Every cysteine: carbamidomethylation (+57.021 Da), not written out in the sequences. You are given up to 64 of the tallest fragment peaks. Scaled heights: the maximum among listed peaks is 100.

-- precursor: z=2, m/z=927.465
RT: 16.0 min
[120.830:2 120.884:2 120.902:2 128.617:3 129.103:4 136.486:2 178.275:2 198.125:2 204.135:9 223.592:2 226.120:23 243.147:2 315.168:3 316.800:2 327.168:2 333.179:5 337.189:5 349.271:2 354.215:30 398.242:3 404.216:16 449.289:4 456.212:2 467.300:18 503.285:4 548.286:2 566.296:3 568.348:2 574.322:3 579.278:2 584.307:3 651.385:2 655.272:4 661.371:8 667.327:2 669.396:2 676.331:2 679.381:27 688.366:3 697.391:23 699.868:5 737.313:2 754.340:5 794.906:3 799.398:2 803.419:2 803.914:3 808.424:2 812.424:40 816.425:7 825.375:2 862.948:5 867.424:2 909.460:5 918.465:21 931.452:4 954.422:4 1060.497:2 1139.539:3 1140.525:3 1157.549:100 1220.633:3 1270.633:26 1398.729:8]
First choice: ETPQKLPEDQNAVAEGK (99%)
Calculated monoisotopic mass: 1852.9167 Da
Matched intensity: 86%
Bonds covered: 14 of 16
Observed mass: 1852.915 Da
Residues whose order the peaks leave open: P3-Q4, G16-K17
Identified fragments:
[120.830:2(unassigned) 120.884:2(unassigned) 120.902:2(unassigned) 128.617:3(unassigned) 129.103:4(y_1-H2O) 136.486:2(unassigned) 178.275:2(unassigned) 198.125:2(int. PQ-CO) 204.135:9(y_2) 223.592:2(unassigned) 226.120:23(int. PQ) 243.147:2(unassigned) 315.168:3(y_3-H2O) 316.800:2(unassigned) 327.168:2(int. TPQ) 333.179:5(y_3) 337.189:5(unassigned) 349.271:2(unassigned) 354.215:30(int. PQK) 398.242:3(unassigned) 404.216:16(y_4) 449.289:4(unassigned) 456.212:2(b_4) 467.300:18(int. PQKL) 503.285:4(y_5) 548.286:2(unassigned) 566.296:3(b_5-H2O) 568.348:2(unassigned) 574.322:3(y_6) 579.278:2(y_11 2+) 584.307:3(b_5) 651.385:2(unassigned) 655.272:4(int. PEDQNA) 661.371:8(unassigned) 667.327:2(b_12-H2O 2+) 669.396:2(a_6) 676.331:2(b_12 2+) 679.381:27(b_6-H2O) 688.366:3(y_7) 697.391:23(b_6) 699.868:5(y_13 2+) 737.313:2(unassigned) 754.340:5(unassigned) 794.906:3(unassigned) 799.398:2(y_8-NH3) 803.419:2(y_15-H2O 2+) 803.914:3(y_15-NH3 2+) 808.424:2(unassigned) 812.424:40(y_15 2+) 816.425:7(y_8) 825.375:2(unassigned) 862.948:5(y_16 2+) 867.424:2(unassigned) 909.460:5(unassigned) 918.465:21(prec-H2O 2+) 931.452:4(y_9) 954.422:4(unassigned) 1060.497:2(y_10) 1139.539:3(y_11-H2O) 1140.525:3(y_11-NH3) 1157.549:100(y_11) 1220.633:3(unassigned) 1270.633:26(y_12) 1398.729:8(y_13)]

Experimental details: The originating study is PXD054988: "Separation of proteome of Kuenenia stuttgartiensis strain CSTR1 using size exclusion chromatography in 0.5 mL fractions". Organism(s): Candidatus Kuenenia stuttgartensis. The sample: run type: fraction series; strain: CSTR1; material: cell extract; extract: size exclusion fraction F3 (0.5 mL); fraction: F3. The enzyme used for digestion was trypsin. Tandem mass spectra were obtained on Orbitrap Fusion by means of HCD fragmentation.